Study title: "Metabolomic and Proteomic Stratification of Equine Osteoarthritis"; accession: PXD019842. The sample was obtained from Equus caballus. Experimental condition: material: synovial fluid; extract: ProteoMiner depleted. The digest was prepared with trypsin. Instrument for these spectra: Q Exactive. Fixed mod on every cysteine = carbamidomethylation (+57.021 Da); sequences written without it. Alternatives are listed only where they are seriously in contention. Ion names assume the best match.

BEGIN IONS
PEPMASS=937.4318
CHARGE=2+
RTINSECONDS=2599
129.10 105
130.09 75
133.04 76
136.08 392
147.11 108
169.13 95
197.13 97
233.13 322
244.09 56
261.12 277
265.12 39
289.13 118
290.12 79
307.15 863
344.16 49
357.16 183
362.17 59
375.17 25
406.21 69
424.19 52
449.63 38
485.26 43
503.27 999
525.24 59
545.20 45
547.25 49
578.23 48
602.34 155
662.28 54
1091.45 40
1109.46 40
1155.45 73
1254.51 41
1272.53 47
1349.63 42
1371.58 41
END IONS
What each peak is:
* 129.10 = y(1)-18
* 130.09 = y(1)-17
* 133.04 = Imm-C(cam)
* 136.08 = Imm-Y
* 147.11 = y(1)
* 169.13 = VP-28 internal
* 197.13 = VP internal
* 233.13 = a(2)
* 244.09 = QD internal
* 261.12 = b(2)
* 265.12 = YT internal
* 289.13 = y(2)-18
* 290.12 = y(2)-17
* 307.15 = y(2)
* 344.16 = PYT-18 internal
* 357.16 = PVC internal
* 362.17 = PYT internal
* 406.21 = y(3)
* 424.19 = b(3)
* 485.26 = y(4)-18
* 503.27 = y(4)
* 525.24 = b(4)
* 547.25 = PYTGQ internal
* 602.34 = y(5)
* 662.28 = PYTGQD internal
* 1155.45 = b(10)-18
* 1254.51 = b(11)-18
* 1272.53 = b(11)
* 1349.63 = y(12)
* 1371.58 = b(12)
Best match: YPYTGQDCSTVVPVCK
Estimated confidence: 99%
Mods: only the fixed ones
Explained intensity: 95%
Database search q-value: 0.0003
Protein: Hyaluronan binding protein 2 (HABP2, F6VZ73)
Residues: 112-127
Species: Equus caballus
Residues the ladder does not order: Y1-P2, G5-V11